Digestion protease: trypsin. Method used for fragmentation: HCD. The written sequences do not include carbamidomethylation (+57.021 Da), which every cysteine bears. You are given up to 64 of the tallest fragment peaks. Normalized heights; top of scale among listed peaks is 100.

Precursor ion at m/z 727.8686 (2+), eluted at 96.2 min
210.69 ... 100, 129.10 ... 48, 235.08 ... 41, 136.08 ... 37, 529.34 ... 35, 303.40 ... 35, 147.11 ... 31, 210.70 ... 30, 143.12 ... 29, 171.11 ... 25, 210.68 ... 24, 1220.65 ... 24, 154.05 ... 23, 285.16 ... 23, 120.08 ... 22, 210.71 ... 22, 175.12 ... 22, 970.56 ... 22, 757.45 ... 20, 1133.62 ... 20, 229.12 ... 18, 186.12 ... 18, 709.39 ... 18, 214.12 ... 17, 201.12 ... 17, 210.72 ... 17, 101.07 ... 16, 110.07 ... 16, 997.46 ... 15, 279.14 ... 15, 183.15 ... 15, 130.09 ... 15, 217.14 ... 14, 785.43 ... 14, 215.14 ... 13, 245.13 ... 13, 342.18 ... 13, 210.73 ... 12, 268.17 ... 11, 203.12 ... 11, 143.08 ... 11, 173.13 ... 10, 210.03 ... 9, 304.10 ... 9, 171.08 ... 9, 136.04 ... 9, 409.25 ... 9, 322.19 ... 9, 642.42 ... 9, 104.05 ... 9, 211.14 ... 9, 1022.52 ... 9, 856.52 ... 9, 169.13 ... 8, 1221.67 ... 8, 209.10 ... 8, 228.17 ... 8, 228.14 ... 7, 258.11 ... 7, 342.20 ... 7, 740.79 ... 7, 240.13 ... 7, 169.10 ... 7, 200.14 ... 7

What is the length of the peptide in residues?
Peptide length = 13 residues.

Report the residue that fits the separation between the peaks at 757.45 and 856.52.
The gap equals 99.07 and corresponds to valine (V), which has a residue mass of 99.07.

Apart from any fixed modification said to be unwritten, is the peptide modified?
Yes - oxidation on M2.

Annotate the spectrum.
129.10 y1-H2O | 235.08 b2 | 136.08 immonium Y | 529.34 y5 | 147.11 y1 | 1220.65 y11 | 970.56 y9 | 757.45 y7 | 1133.62 y10 | 130.09 y1-NH3 | 304.10 b3-H2O | 171.08 b2-CH4SO | 642.42 y6 | 104.05 immonium M | 856.52 y8 | 258.11 b3-CH4SO

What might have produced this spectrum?
SM(ox)SYNVDLPTAIK
ID confidence: 0.99

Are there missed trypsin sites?
There are none.

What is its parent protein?
aldehyde dehydrogenase (NAD(+)) (Q4QPQ0), residues 178 to 190; the same sequence is also encoded elsewhere (other genes: 2).

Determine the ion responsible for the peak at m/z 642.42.
The peak at m/z 642.42 is assigned to y6, which represents the last 6 residues (LPTAIK), charge 1+.